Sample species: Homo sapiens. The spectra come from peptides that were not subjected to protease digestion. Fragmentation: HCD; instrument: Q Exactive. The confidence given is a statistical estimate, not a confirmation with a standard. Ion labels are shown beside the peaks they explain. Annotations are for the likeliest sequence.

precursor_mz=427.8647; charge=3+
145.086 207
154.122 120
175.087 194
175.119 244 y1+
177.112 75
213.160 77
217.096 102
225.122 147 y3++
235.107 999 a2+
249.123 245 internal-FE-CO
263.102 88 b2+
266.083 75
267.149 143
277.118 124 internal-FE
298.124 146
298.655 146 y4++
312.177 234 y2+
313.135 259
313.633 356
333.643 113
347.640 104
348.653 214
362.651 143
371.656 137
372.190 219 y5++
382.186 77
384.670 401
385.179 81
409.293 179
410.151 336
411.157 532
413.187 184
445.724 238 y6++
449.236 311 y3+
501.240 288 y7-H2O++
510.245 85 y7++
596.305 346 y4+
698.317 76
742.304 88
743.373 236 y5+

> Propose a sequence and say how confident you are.
DFEFFFHHR [0.99]

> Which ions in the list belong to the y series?
y1, y2, y3, y4, y5, y6 and y7.